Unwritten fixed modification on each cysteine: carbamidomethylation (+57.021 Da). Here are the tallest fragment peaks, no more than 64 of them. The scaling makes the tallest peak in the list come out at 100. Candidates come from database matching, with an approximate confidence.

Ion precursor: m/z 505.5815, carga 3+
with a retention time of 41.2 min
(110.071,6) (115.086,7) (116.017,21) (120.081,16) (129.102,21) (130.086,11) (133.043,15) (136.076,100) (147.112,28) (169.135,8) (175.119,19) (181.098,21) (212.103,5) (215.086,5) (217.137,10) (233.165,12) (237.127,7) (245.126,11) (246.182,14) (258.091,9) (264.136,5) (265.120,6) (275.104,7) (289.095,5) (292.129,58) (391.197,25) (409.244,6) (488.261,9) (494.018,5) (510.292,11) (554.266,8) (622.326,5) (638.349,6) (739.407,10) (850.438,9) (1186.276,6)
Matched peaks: y1-H2O (129.102), y1-NH3 (130.086), imm(C(cam)) (133.043), imm(Y) (136.076), y1 (147.112), y2 (246.182), int. PC (258.091), a2 (264.136), int. TY (265.120), b2-NH3 (275.104), int. CQ (289.095), b2 (292.129), b3 (391.197), y3 (409.244), y4 (510.292), y9-NH3^2+ (554.266), y5 (638.349), y6 (739.407), y7-NH3 (850.438)
Suggested sequence: YQVPCQTQTYVK (confidence 0.99)
Formula: C67H103N17O21S; Calculated monoisotopic mass: 1513.7235 Da; Bonds covered: 8 of 11; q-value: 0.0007; Protein match: Protein KPLCE (KPLCE, Q5T750); Position in protein: 58-69; Taxon: Homo sapiens; Neutral mass: 1513.723 Da

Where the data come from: Sample source (organism): Homo sapiens. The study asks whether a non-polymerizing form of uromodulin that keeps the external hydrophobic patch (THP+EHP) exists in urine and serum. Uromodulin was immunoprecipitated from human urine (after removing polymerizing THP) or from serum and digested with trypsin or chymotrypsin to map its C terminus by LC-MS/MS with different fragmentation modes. Sample conditions: material: urine; method: Orbitrap Exploris 480, FAIMS 3 compensation voltages, 180 min gradient. The proteins underwent trypsin digestion. These are HCD spectra.